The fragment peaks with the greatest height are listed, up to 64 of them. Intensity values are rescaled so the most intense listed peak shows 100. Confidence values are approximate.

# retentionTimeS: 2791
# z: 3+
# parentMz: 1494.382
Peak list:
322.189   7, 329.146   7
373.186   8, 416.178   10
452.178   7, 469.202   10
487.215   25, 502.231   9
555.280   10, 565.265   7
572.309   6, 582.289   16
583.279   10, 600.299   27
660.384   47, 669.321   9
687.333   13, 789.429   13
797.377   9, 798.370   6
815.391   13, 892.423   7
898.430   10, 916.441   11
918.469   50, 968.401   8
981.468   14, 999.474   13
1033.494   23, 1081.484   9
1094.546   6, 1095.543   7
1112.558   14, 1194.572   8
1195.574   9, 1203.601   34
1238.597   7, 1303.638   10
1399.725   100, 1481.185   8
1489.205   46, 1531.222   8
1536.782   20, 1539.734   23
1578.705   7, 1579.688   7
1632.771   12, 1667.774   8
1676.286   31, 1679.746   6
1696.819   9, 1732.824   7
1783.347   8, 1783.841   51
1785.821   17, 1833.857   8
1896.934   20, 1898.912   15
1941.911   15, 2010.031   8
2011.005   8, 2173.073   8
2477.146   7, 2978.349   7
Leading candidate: TGQEALSQTTISWTPFQESSEYIISC[Carbamidomethyl]HPVGIDEEPLQFR
Est. probability: 99%
Alternatives: none close
Molecular formula: C198H298N50O67S | Explained intensity: 80% | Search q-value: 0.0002 | Order not shown by the fragments: T1-E4, P15-E18, S19-E21, P28-V29, G30-I31, P35-Q37, F38-R39
Annotated peaks: [(1399.73, "y12"), (1783.84, "y15"), (918.47, "y7"), (660.38, "y5"), (1489.21, "y25++"), (1203.60, "y10"), (1676.29, "y28++"), (600.30, "b6"), (487.22, "b5"), (1033.49, "y8"), (1539.73, "y26++"), (1896.93, "y16"), (1536.78, "y13"), (582.29, "b6-H2O"), (1112.56, "b11-H2O"), (789.43, "y6"), (999.47, "b10-H2O"), (815.39, "b8"), (687.33, "b7"), (1632.77, "y27++"), (916.44, "b9"), (416.18, "b4"), (583.28, "b6-NH3"), (469.20, "b5-H2O"), (898.43, "b9-H2O"), (1696.82, "y14"), (797.38, "b8-H2O"), (502.23, "int. PFQE"), (669.32, "b7-H2O"), (1783.35, "y30++"), (1833.86, "y31++"), (373.19, "int. PFQ"), (1667.77, "y28-NH3++"), (2173.07, "y18"), (2010.03, "y17"), (1531.22, "y26-NH3++"), (329.15, "int. QEA"), (322.19, "y2"), (892.42, "y15++"), (1238.60, "y21++"), (1732.82, "y29++"), (572.31, "a6"), (798.37, "b8-NH3")]

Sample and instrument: Sample origin: Sus scrofa domesticus. The sample: material: decellularized heart extracellular matrix hydrogel. The sample was digested using trypsin. Fragmentation by HCD; spectra measured on Q Exactive HF.